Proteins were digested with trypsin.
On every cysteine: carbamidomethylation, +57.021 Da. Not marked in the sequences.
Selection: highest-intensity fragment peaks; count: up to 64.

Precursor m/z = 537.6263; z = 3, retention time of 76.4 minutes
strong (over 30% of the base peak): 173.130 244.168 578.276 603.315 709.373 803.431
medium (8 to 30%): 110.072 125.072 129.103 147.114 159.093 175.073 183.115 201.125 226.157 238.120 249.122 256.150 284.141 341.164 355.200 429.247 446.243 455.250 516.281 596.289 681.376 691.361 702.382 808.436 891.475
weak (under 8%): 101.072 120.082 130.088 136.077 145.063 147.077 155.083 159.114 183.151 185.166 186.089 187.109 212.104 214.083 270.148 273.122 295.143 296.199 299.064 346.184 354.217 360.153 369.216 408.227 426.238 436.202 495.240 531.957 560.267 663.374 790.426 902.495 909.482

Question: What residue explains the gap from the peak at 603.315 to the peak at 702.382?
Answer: It works out to 99.067, which fits valine (V) (residue mass 99.068).

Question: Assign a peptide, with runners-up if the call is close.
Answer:
* PWGPGTLVTVSSGQPK [0.99]

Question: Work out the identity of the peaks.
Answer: y2 = 244.168, y6 = 603.315, int(VT-CO) = 173.130, y8 = 803.431, b6-H2O = 578.276, b7 = 709.373, b7-H2O = 691.361, y7 = 702.382, y5 = 516.281, int(VT) = 201.125, y1-H2O = 129.103, b6 = 596.289, int(VT-H2O) = 183.115, y4 = 429.247, b2 = 284.141, y2-H2O = 226.157, b9-H2O = 891.475, int(SS) = 175.073, a2 = 256.150, b3 = 341.164, y1 = 147.114, b8 = 808.436, a7 = 681.376, y3-NH3 = 355.200, immonium W = 159.093, immonium Q = 101.072, int(GQ) = 186.089, int(SSGQ) = 360.153, y9 = 902.495, y3-H2O = 354.217, b5 = 495.240, int(VS-CO) = 159.114, y1-NH3 = 130.088, int(PGTL) = 369.216, b8-H2O = 790.426, int(SG) = 145.063, int(GP) = 155.083, int(SGQ) = 273.122, int(VS) = 187.109, b9 = 909.482, int(SS-CO) = 147.077, int(GPG) = 212.104, precursor-NH3+++ = 531.957

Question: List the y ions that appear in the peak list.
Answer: y1, y2, y4, y5, y6, y7, y8 and y9.

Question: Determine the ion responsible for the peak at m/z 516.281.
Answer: m/z 516.281 is due to y5, that is, the last 5 residues (SGQPK), charge 1+.